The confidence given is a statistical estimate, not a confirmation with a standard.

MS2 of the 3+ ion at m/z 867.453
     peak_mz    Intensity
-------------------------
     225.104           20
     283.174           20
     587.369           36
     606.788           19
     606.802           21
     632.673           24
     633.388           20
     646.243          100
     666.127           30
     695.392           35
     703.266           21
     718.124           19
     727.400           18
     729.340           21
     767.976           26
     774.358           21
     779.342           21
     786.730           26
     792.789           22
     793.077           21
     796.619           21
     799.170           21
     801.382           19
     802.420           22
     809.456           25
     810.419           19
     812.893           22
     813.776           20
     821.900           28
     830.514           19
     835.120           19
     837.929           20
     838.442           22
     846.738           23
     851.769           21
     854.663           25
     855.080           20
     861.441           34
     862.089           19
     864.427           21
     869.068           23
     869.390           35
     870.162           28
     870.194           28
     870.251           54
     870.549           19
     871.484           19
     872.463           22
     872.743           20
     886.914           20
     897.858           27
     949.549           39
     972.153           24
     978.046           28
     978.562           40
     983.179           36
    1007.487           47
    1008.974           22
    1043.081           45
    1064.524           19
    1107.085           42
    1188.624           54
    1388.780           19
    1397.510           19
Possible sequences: {"SHYEEGPGKNLPFSVENKWRLL": 0.90}
Mods: none
Theoretical neutral mass: 2599.3183 Da
Share of listed intensity explained: 30%
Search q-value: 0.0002
Precursor neutral mass: 2599.337 Da
Annotation:
y4	587.369
y11	1388.780
y16 2+	949.549
y17 2+ +G	978.046
y19 2+ +EE	1107.085
y20 2+ +Y	1188.624
y21 3+ +H	838.442
b5	646.243
b6 +G	703.266
b11 2+	606.788
b15 2+	821.900
b18 2+ +ENK	1007.487
b15-H2O 2+	812.893
p-H2O 3+	861.441

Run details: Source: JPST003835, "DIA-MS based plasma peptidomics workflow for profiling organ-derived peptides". Source organism: Mus musculus. The sample: material: liver; extract: endogenous peptide extract. Peptides analyzed as is, no protease digest. Acquisition instrument: timsTOF HT.